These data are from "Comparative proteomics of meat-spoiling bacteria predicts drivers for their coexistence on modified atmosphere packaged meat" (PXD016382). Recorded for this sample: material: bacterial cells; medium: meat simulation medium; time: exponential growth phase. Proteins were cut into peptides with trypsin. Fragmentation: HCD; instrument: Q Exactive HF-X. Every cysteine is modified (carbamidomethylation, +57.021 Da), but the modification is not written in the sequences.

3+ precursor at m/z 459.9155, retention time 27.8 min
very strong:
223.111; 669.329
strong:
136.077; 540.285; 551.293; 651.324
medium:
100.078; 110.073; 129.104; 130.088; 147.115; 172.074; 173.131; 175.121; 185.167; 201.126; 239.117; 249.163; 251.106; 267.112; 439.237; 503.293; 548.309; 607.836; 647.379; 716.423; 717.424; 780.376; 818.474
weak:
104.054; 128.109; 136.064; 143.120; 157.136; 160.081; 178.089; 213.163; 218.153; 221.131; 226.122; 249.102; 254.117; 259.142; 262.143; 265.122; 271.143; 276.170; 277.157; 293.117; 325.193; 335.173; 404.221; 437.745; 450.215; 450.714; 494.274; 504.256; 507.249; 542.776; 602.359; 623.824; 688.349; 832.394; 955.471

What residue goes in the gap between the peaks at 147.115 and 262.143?
Taking the difference yields 115.028, in agreement with aspartate (D), residue mass 115.027.

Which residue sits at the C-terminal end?
It is lysine (K).

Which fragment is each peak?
{"y1-H2O": 129.10, "y1-NH3": 130.09, "immonium Y": 136.08, "y1": 147.12, "a2": 249.16, "y2": 262.14, "b2": 277.16, "y9(2+)": 494.27, "y5": 507.25, "y10-NH3(2+)": 542.78, "y10(2+)": 551.29, "y11(2+)": 607.84}

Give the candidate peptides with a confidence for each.
YLNNRPISSADK (prob. 0.99)

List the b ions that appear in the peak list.
b2.

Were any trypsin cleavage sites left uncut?
Zero missed sites.